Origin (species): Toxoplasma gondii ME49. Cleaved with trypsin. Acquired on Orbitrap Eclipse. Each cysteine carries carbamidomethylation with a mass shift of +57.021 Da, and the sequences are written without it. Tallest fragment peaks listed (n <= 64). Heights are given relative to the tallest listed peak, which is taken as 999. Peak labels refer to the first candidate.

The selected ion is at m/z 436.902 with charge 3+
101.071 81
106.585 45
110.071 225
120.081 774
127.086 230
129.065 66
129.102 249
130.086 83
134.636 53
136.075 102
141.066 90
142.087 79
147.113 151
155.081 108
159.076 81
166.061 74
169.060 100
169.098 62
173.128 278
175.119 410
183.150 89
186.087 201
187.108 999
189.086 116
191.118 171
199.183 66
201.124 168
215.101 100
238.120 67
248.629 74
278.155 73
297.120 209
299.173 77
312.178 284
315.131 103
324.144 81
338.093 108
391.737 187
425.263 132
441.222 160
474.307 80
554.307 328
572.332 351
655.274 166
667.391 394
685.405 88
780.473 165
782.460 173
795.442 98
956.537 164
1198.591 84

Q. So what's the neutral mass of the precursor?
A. Multiplying (m/z − 1.00728) by 3 gives a neutral mass of 1307.684 Da.

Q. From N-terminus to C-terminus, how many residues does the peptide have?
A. Residue count: 11.

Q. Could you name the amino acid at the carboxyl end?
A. R, that is, arginine.

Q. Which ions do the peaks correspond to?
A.
101.071: Q immonium
110.071: H immonium
175.119: y1
187.108: a2
215.101: b2
297.120: internal EGQ-18
299.173: internal GQL
312.178: y2
315.131: internal EGQ
441.222: y3
554.307: y4
667.391: y5
780.473: y6

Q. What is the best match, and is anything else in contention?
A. DVEGQLLLEHR, probability 99%

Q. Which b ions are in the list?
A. b2.

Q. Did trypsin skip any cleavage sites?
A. The peptide contains none.

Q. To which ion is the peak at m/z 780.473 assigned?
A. At m/z 780.473 the ion is y6, which denotes the last 6 residues (LLLEHR), charge 1+.

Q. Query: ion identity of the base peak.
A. m/z 187.108 represents a2, namely the first 2 residues (DV), charge 1+, minus CO.